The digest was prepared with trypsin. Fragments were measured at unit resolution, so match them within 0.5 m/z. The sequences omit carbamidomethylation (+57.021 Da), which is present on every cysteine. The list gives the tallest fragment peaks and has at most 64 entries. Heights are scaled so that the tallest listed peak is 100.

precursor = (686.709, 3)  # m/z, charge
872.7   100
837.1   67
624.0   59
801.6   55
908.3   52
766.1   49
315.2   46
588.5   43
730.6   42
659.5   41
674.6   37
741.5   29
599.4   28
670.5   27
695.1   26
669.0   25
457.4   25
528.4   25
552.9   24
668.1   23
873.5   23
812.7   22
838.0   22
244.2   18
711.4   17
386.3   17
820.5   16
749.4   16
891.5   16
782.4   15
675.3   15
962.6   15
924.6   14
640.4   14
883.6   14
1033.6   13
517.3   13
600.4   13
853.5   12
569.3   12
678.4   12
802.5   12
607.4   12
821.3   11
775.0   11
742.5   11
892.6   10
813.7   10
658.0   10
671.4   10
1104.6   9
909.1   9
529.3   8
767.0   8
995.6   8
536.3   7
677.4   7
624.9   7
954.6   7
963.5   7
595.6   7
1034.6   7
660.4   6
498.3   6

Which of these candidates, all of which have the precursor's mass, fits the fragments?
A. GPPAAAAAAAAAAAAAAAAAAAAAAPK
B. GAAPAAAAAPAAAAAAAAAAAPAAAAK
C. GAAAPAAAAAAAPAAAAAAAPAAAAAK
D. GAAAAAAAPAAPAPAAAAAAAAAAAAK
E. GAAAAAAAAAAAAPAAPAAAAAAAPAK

The answer is GPPAAAAAAAAAAAAAAAAAAAAAAPK, option A. Matches among the b and y ions: 20 for A, 14 for B, 11 for C, 3 for D and 9 for E.

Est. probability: 0.99
Marked peaks: 244.2 is y2, 315.2 is y3, 386.3 is y4, 457.4 is y5, 528.4 is y6, 599.4 is y7, 670.5 is y8, 741.5 is y9, 883.6 is y11, 954.6 is y12, 536.3 is b7, 607.4 is b8, 678.4 is b9, 749.4 is b10, 820.5 is b11, 891.5 is b12, 962.6 is b13, 1033.6 is b14, 517.3 is b14²⁺, 1104.6 is b15, 552.9 is b15²⁺, 588.5 is b16²⁺, 624.0 is b17²⁺, 659.5 is b18²⁺, 695.1 is b19²⁺, 730.6 is b20²⁺, 766.1 is b21²⁺, 801.6 is b22²⁺, 837.1 is b23²⁺, 872.7 is b24²⁺, 908.3 is b25²⁺, 529.3 is y6+i, 600.4 is y7+i, 671.4 is y8+i, 742.5 is y9+i, 892.6 is b12+i, 963.5 is b13+i, 1034.6 is b14+i